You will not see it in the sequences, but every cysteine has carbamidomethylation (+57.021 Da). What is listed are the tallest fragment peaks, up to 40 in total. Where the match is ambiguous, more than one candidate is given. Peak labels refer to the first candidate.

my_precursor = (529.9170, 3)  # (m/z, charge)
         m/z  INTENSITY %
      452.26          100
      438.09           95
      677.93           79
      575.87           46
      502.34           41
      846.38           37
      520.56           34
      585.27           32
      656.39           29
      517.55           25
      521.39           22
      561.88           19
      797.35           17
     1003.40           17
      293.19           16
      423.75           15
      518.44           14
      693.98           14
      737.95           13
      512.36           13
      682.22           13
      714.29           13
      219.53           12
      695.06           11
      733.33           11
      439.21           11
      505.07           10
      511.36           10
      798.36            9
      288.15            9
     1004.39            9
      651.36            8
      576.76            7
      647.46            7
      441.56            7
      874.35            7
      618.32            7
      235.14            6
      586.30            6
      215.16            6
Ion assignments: 438.09 is y3; 219.53 is y3++; 585.27 is y4; 293.19 is y4++; 714.29 is y5; 441.56 is y7++; 656.39 is y10++; 737.95 is y11++; 874.35 is b7; 1003.40 is b8; 502.34 is b8++; 575.87 is b9++; 647.46 is y10-H2O++; 439.21 is y3 13C; 586.30 is y4 13C; 1004.39 is b8 13C
Candidate peptides: {"LYEHYPAEFPCR[Label:13C(6)]": 0.99}
Mods: a heavy SILAC label on R12 | Bonds covered: 6 of 11 | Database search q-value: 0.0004 | Protein match: Probable helicase with zinc finger domain (HELZ, P42694) | Precursor neutral mass: 1586.729 Da | Order taken from the database: E3-Y5, P6-A7, P10-R12

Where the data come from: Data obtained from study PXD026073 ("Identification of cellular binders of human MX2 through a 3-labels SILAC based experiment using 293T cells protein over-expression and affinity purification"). The sample analysed here came from Homo sapiens. Experimental condition: strain: 293T; material: cell lysate; extract: streptavidin affinity purification. Digestion protease: trypsin. Instrument | LTQ Orbitrap Velos. The fragment scans are low resolution (about ±0.5 m/z).